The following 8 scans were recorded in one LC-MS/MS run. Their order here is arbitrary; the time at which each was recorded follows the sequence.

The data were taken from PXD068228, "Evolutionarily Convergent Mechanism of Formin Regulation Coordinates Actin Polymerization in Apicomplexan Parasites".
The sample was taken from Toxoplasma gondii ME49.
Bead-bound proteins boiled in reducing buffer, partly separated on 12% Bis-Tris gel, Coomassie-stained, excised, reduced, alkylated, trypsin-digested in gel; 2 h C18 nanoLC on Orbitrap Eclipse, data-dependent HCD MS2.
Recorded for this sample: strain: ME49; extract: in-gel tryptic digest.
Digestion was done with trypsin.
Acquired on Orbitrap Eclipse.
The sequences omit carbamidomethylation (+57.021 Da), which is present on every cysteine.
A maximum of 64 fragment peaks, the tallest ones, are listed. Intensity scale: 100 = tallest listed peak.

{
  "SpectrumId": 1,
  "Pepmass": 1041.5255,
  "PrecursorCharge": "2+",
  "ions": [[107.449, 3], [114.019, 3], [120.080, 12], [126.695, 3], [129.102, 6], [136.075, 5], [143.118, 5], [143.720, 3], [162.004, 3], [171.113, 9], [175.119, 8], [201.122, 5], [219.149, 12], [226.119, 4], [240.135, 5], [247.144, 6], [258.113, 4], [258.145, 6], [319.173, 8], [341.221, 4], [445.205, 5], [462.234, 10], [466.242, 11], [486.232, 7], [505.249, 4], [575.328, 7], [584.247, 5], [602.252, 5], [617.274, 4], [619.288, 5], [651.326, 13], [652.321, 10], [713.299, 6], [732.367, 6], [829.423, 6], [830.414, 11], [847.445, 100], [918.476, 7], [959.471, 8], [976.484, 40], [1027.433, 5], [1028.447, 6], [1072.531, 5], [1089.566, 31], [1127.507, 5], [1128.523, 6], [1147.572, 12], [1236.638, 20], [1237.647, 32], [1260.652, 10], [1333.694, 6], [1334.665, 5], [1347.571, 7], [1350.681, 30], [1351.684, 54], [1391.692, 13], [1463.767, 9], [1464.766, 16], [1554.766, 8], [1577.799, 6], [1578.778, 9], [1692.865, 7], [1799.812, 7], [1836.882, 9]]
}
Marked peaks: 175.119 y1+ +R | 319.173 y3+ +GS | 466.242 y4+ +F | 651.326 y6+ +GQ | 847.445 y8+ +PV | 976.484 y9+ +E | 1089.566 y10+ +L | 1236.638 y11+ +F | 1350.681 y12+ +N | 1463.767 y13+ +L | 1577.799 y14+ +N | 247.144 b2+ +FV | 619.288 b6+ | 732.367 b7+ +L | 829.423 y8-H2O+ | 830.414 y8-NH3+ | 959.471 y9-NH3+ | 1072.531 y10-NH3+ | 602.252 b6-NH3+ | 219.149 a2+ | 120.080 imm F
Possible peptides:
#1 FVGSNNLNFLEPVGQFGSR: secure, 99%
RT: 94.0 min

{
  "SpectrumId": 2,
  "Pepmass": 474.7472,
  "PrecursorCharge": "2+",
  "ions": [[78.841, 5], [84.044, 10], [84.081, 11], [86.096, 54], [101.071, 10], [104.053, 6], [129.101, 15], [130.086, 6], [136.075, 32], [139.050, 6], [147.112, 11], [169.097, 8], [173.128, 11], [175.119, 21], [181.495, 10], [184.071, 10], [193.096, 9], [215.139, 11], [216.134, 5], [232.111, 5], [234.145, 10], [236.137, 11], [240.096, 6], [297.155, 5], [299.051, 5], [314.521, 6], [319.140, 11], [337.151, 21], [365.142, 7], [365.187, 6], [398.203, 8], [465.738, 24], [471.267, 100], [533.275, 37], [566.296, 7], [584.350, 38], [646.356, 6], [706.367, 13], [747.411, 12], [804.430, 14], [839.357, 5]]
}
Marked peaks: 175.119 y1+ +R | 471.267 y4+ +PAQ | 236.137 y4++ | 584.350 y5+ +L | 747.411 y6+ +Y | 804.430 y7+ +G | 365.142 b4+ | 184.071 b3-H2O+ | 337.151 a4+ | 465.738 precursor-H2O++ | 169.097 internal PA | 297.155 internal PAQ | 84.044 imm Q-NH3 | 86.096 imm L/I | 101.071 imm Q | 136.075 imm Y
Possible peptides:
#1 GSGYLPAQR: secure, 99%
RT: 21.0 min

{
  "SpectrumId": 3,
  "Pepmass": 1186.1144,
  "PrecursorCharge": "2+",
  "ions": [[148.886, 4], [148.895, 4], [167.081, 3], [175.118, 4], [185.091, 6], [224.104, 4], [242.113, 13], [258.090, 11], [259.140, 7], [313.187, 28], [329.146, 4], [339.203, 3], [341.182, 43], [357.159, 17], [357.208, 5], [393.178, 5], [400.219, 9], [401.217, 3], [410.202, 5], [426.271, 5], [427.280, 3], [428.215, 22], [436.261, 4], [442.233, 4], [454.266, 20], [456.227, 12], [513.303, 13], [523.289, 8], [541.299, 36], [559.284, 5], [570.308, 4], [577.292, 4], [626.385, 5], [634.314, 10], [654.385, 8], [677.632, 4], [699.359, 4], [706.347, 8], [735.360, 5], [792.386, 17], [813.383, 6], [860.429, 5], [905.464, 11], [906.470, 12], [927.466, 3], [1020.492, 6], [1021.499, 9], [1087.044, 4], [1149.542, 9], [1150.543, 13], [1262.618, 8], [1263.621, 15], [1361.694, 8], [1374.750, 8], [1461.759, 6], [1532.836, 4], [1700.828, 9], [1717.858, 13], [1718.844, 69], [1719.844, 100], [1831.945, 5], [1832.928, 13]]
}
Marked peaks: 577.292 y6+ | 634.314 y7+ +G | 735.360 y8+ +T | 792.386 y9+ +G | 905.464 y10+ +L | 1020.492 y11+ +D | 1149.542 y12+ +E | 1262.618 y13+ +I | 1361.694 y14+ +V | 1717.858 y17+ +PCV | 442.233 b5+ | 541.299 b6+ +V | 654.385 b7+ +I | 559.284 y6-H2O+ | 1700.828 y17-NH3+ | 523.289 b6-H2O+ | 513.303 a6+ | 626.385 a7+ | 224.104 internal PSG-H2O | 242.113 internal PSG | 329.146 internal SPSG | 341.182 internal PSGV | 357.159 internal PCV | 454.266 internal PSGVI | 456.227 internal PCVV | 906.470 y10+ iso1
Possible peptides:
#1 ISPSGVIPCVVIEDLGTGGSNTAK: secure, 99%
RT: 96.6 min

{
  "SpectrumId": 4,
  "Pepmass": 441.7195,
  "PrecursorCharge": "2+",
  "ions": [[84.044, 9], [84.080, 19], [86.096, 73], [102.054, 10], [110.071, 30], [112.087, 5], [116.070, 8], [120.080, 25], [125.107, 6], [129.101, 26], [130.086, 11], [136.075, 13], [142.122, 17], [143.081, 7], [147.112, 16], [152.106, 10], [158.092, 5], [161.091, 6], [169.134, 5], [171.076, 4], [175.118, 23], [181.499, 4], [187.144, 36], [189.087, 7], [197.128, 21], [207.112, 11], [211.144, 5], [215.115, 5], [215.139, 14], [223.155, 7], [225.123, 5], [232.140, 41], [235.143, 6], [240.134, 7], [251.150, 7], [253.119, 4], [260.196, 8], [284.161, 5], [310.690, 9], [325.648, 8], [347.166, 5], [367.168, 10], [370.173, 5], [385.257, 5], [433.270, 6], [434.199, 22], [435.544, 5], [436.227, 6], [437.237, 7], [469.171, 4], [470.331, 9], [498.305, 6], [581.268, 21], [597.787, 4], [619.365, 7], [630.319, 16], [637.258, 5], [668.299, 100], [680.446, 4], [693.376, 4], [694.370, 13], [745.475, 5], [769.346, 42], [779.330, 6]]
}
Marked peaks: 175.118 y1+ +R | 232.140 y2+ +G | 347.166 y3+ +D | 434.199 y4+ +S | 581.268 y5+ +F | 668.299 y6+ +S | 769.346 y7+ +T | 215.139 b2+ +LT | 158.092 y1-NH3+ | 215.115 y2-NH3+ | 325.648 y6-H2O++ | 197.128 b2-H2O+ | 284.161 b3-H2O+ | 187.144 a2+ | 161.091 internal TS-CO | 171.076 internal TS-H2O | 189.087 internal TS | 86.096 imm L/I | 112.087 imm R-NH3 | 120.080 imm F
Possible peptides:
#1 LTSFSDGR: secure, 99%
RT: 19.2 min

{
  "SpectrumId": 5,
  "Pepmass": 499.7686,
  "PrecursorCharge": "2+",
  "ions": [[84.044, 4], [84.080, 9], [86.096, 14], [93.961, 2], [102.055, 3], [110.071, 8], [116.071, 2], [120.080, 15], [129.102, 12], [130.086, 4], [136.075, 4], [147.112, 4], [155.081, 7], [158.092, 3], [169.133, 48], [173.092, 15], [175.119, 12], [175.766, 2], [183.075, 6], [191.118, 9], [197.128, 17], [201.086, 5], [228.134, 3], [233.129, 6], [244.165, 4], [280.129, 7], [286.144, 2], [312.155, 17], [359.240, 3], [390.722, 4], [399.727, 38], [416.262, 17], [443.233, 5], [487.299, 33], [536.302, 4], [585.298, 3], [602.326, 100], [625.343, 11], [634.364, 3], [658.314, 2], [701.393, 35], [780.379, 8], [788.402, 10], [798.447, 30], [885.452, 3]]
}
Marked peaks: 175.119 y1+ +R | 359.240 y3+ +AI | 416.262 y4+ +G | 487.299 y5+ +A | 602.326 y6+ +D | 701.393 y7+ +V | 798.447 y8+ +P | 399.727 y8++ | 201.086 b2+ +EA | 158.092 y1-NH3+ | 585.298 y6-NH3+ | 390.722 y8-H2O++ | 183.075 b2-H2O+ | 280.129 b3-H2O+ | 102.055 a1+ | 173.092 a2+ | 169.133 internal PV-CO | 197.128 internal PV | 312.155 internal PVD | 84.044 imm E-H2O | 86.096 imm L/I
Possible peptides:
#1 EAPVDAGAIR: secure, 99%
RT: 27.9 min

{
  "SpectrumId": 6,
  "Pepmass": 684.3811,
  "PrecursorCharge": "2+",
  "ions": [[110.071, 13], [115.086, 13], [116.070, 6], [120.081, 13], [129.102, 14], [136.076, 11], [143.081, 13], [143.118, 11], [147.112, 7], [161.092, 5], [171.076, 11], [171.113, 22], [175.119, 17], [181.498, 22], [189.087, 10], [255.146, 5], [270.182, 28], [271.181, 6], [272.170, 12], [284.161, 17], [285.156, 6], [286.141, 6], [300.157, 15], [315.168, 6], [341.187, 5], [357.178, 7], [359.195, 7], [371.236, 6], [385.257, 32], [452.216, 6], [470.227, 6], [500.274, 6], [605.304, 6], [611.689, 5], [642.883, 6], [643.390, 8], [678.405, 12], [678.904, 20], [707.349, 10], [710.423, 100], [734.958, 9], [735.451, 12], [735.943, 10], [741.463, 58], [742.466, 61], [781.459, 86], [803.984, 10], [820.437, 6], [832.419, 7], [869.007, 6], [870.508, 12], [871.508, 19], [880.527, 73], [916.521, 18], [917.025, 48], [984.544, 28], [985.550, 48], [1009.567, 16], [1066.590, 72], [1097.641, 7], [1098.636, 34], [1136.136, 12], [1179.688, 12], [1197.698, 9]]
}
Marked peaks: 175.119 y1+ +R | 272.170 y2+ +P | 385.257 y3+ +I | 500.274 y4+ +D | 710.423 y6+ +PL | 781.459 y7+ +A | 880.527 y8+ +V | 1009.567 y9+ +E | 1066.590 y10+ +G | 1179.688 y11+ +L | 189.087 b2+ +ST | 359.195 b4+ +LG | 255.146 y2-NH3+ | 171.076 b2-H2O+ | 284.161 b3-H2O+ | 341.187 b4-H2O+ | 470.227 b5-H2O+ | 161.092 a2+ | 143.118 internal LG-CO | 171.113 internal LG | 286.141 internal GEV | 300.157 internal LGE | 357.178 internal GEVA
Possible peptides:
#1 STLGEVAPLDIPR: secure, 99%
RT: 75.9 min

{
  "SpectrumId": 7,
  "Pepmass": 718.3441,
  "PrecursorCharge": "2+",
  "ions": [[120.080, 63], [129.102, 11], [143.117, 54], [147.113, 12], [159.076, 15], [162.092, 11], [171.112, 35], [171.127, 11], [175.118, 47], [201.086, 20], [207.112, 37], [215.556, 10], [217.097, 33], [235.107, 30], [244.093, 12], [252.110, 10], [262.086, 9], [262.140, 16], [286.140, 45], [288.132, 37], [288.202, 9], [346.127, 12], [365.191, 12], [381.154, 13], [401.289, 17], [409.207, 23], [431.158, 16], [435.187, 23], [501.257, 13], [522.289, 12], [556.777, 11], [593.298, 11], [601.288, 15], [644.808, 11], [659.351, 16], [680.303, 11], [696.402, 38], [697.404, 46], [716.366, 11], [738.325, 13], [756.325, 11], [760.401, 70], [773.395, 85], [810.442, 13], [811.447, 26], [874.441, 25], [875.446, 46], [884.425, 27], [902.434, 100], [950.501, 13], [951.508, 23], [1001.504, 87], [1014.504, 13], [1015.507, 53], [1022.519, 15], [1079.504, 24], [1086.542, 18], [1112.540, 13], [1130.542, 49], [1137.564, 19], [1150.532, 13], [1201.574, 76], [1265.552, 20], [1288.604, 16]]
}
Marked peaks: 147.113 y1+ +K | 262.140 y2+ +D | 409.207 y3+ +F | 522.289 y4+ +L | 659.351 y5+ +H | 716.366 y6+ +G | 773.395 y7+ +G | 902.434 y8+ +E | 1001.504 y9+ +V | 501.257 y9++ | 1130.542 y10+ +E | 1201.574 y11+ +A | 601.288 y11++ | 1288.604 y12+ +S | 644.808 y12++ | 235.107 b2+ +FS | 435.187 b4+ +AE | 129.102 y1-H2O+ | 884.425 y8-H2O+ | 1112.540 y10-H2O+ | 556.777 y10-H2O++ | 217.097 b2-H2O+ | 288.132 b3-H2O+ | 207.112 a2+ | 159.076 internal SA | 201.086 internal AE | 244.093 internal EGG | 252.110 internal GGH | 365.191 internal GGHL | 120.080 imm F
Possible peptides:
#1 FSAEVEGGHLFDK: secure, 99%
Probably co-isolated: AVDAGM[Oxidation]NPM[Oxidation]DLLR/2 at m/z 717.84, with 171.112 b2+ | 175.118 y1+ | 286.140 b3+ | 288.202 y2+ | 401.289 y3+ | 760.401 y6+ | 874.441 y7+
RT: 55.0 min

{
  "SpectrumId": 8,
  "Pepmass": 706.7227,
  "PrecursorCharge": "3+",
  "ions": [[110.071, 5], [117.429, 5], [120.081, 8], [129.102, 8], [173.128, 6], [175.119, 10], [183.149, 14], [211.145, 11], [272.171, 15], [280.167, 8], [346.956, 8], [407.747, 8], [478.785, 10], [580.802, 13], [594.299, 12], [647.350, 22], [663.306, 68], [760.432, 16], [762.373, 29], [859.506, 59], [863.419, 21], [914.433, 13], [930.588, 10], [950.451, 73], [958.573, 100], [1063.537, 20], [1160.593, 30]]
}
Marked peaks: 175.119 y1+ +R | 663.306 y5+ | 762.373 y6+ +V | 863.419 y7+ +T | 950.451 y8+ +S | 1063.537 y9+ +L | 1160.593 y10+ +P | 580.802 y10++ | 647.350 b6+ | 760.432 b7+ +I | 859.506 b8+ +V | 958.573 b9+ +V | 183.149 internal PL-CO | 211.145 internal PL | 110.071 imm H
Possible peptides:
#1 LEGPHLIVVPLSTVGNWMR: secure, 99%
RT: 103.3 min